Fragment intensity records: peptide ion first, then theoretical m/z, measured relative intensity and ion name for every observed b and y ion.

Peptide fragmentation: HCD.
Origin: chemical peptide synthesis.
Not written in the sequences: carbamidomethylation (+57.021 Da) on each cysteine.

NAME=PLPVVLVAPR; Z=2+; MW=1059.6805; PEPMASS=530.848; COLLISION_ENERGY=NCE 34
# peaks
175.119 (36) (y1)
211.144 (54) (b2)
272.172 (7) (y2)
343.209 (16) (y3)
425.779 (48) (y8++)
442.277 (31) (y4)
555.361 (42) (y5)
654.430 (72) (y6)
753.498 (22) (y7)
850.551 (100) (y8)

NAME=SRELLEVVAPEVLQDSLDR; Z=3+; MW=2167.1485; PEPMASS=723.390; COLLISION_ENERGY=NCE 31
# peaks
175.119 (37) (y1)
290.146 (7) (y2)
403.230 (8) (y3)
414.235 (27) (b7++)
463.769 (15) (b8++)
490.262 (20) (y4)
499.287 (11) (b9++)
586.301 (100) (y10++)
605.289 (23) (y5)
621.820 (14) (y11++)
728.394 (42) (b6)
733.348 (55) (y6)
785.410 (9) (y14++)
827.462 (82) (b7)
846.432 (53) (y7)
926.531 (58) (b8)
945.500 (33) (y8)
997.568 (85) (b9)
1074.543 (22) (y9)
1171.595 (97) (y10)
1223.663 (13) (b11)
1242.632 (18) (y11)

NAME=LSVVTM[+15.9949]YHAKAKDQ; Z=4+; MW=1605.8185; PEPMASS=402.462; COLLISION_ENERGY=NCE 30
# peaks
147.076 (27) (y1)
201.123 (27) (b2)
262.103 (26) (y2)
295.169 (1) (y5++)
300.192 (4) (b3)
330.687 (1) (y6++)
390.198 (16) (y3)
399.217 (24) (y7++)
403.529 (3) (y10+++)
436.552 (3) (y11+++)
461.235 (17) (y4)
474.236 (5) (b8++)
480.749 (31) (y8++)
554.266 (29) (y9++)
573.802 (10) (b10++)
589.330 (18) (y5)
604.790 (100) (y10++)
654.324 (65) (y11++)
660.367 (27) (y6)
797.426 (19) (y7)
947.466 (2) (b8)
960.490 (13) (y8)
1107.525 (2) (y9)

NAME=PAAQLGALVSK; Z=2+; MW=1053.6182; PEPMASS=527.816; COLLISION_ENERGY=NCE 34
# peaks
147.113 (25) (y1)
169.097 (100) (b2)
234.145 (67) (y2)
240.134 (54) (b3)
333.213 (24) (y3)
368.193 (44) (b4)
408.253 (2) (y8++)
443.771 (1) (y9++)
446.297 (14) (y4)
481.277 (17) (b5)
517.334 (8) (y5)
538.298 (5) (b6)
574.356 (58) (y6)
609.336 (22) (b7)
687.440 (44) (y7)
722.420 (17) (b8)
815.499 (17) (y8)
821.488 (4) (b9)
886.536 (57) (y9)
957.573 (38) (y10)

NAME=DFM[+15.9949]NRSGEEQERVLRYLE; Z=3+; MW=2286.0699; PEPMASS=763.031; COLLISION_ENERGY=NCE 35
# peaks
148.060 (81) (y1)
261.145 (43) (y2)
263.103 (57) (b2)
410.138 (10) (b3)
424.208 (5) (y3)
474.785 (67) (y7++)
477.193 (2) (b8++)
539.306 (9) (y8++)
541.714 (3) (b9++)
580.309 (22) (y4)
603.336 (100) (y9++)
667.857 (89) (y10++)
693.393 (41) (y5)
732.378 (12) (y11++)
760.889 (77) (y12++)
792.461 (36) (y6)
804.405 (79) (y13++)
953.378 (10) (b8)
1082.421 (7) (b9)

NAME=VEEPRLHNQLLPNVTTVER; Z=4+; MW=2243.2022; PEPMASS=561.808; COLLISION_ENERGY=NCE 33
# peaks
175.119 (19) (y1)
229.118 (15) (b2)
252.642 (4) (y4++)
303.166 (5) (y5++)
304.162 (16) (y2)
352.701 (1) (y6++)
358.161 (4) (b3)
368.525 (6) (b9+++)
403.230 (36) (y3)
406.219 (5) (b10+++)
431.233 (3) (b7++)
443.914 (1) (b11+++)
458.248 (5) (y8++)
476.265 (1) (b12+++)
488.254 (10) (b8++)
504.278 (98) (y4)
547.302 (1) (b14+++)
552.283 (77) (b9++)
580.985 (2) (b15+++)
605.325 (90) (y5)
608.825 (100) (b10++)
611.315 (1) (b5)
665.367 (72) (b11++)
692.383 (1) (y12++)
704.394 (9) (y6)
713.894 (2) (b12++)
724.399 (2) (b6)
770.915 (25) (b13++)
818.437 (3) (y7)
820.449 (5) (b14++)
861.458 (5) (b7)
915.489 (4) (y8)
975.501 (2) (b8)
1103.559 (1) (b9)
1216.643 (4) (b10)
1329.727 (11) (b11)

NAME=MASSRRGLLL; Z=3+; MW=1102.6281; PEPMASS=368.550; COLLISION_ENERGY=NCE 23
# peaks
132.102 (2) (y1)
203.085 (1) (b2)
245.186 (1) (y2)
407.767 (1) (y7++)
451.283 (23) (y8++)
486.801 (100) (y9++)
571.393 (1) (y5)

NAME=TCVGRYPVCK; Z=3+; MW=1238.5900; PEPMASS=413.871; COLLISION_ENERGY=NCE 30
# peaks
136.075 (9) (imm(Y))
147.113 (31) (y1)
252.136 (5) (y4++)
262.086 (21) (b2)
287.642 (2) (b5++)
307.143 (53) (y2)
369.174 (4) (b6++)
406.212 (6) (y3)
440.229 (57) (y7++)
489.763 (100) (y8++)
503.265 (11) (y4)
569.778 (47) (y9++)
666.328 (3) (y5)
737.340 (2) (b6)
879.451 (11) (y7)

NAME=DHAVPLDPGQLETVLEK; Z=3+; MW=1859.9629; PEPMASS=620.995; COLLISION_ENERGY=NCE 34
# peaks
147.113 (13) (y1)
253.093 (28) (b2)
260.629 (2) (b5++)
276.155 (12) (y2)
324.130 (85) (b3)
374.685 (1) (b7++)
389.239 (19) (y3)
416.245 (1) (y7++)
423.199 (100) (b4)
451.722 (1) (b9++)
488.308 (8) (y4)
515.751 (1) (b10++)
520.251 (8) (b5)
557.311 (40) (y10++)
572.293 (2) (b11++)
589.356 (18) (y5)
633.336 (9) (b6)
718.398 (30) (y6)
748.362 (43) (b7)
831.482 (32) (y7)
902.437 (4) (b9)
959.541 (8) (y8)
1016.562 (15) (y9)
1030.495 (6) (b10)
1113.615 (9) (y10)
1228.642 (1) (y11)

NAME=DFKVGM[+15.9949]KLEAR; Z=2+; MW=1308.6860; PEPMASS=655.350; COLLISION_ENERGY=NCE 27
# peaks
175.119 (10) (y1)
246.156 (41) (y2)
263.103 (4) (b2)
375.199 (6) (y3)
391.198 (13) (b3)
410.721 (1) (y7++)
460.255 (9) (y8++)
488.283 (7) (y4)
490.266 (38) (b4)
524.303 (59) (y9++)
547.287 (5) (b5)
597.837 (100) (y10++)
616.378 (9) (y5)
694.323 (2) (b6)
763.413 (5) (y6)
820.435 (58) (y7)
822.418 (3) (b7)
919.503 (39) (y8)
935.502 (2) (b8)
1047.598 (5) (y9)
1064.544 (12) (b9)
1135.582 (2) (b10)

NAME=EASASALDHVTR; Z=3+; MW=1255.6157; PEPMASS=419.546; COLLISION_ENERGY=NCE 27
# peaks
175.119 (2) (y1)
201.087 (4) (b2)
256.651 (7) (y4++)
276.167 (5) (y2)
288.119 (1) (b3)
314.164 (7) (y5++)
370.706 (19) (y6++)
375.235 (7) (y3)
406.225 (30) (y7++)
449.741 (100) (y8++)
485.259 (26) (y9++)
512.294 (11) (y4)
528.775 (26) (y10++)
564.294 (2) (y11++)
627.321 (16) (y5)
740.405 (9) (y6)
811.442 (3) (y7)
898.474 (4) (y8)
969.511 (1) (y9)